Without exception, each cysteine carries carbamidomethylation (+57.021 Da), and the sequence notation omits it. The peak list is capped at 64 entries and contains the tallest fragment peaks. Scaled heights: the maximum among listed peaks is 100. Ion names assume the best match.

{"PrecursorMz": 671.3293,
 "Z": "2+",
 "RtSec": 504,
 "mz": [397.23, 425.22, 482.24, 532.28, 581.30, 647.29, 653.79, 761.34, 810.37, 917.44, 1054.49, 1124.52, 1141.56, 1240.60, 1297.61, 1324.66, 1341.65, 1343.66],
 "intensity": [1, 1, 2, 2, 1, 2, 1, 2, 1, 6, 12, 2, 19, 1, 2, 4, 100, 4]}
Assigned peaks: 532.28 is y(5); 917.44 is y(9); 1054.49 is y(10); 1141.56 is y(11); 1240.60 is y(12); 425.22 is b(4); 482.24 is b(5); 581.30 is b(6); 810.37 is b(8); 1124.52 is y(11)-NH3; 1341.65 is p
Possible identities:
1. TVSHGVNDAQGTR: 99%
Modifications: none | Chemical formula: C53H88N20O21 | Precursor error: +0.6 ppm | Bonds covered: 7 of 12 | Species: Flavobacterium johnsoniae | Observed mass: 1340.644 Da | Residues whose order the peaks leave open: N7-D8, A9-R13

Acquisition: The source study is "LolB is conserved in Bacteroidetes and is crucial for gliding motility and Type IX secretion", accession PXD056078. Derived from Flavobacterium johnsoniae. Peptides were generated by digestion with trypsin. Note that the instrument was timsTOF Pro.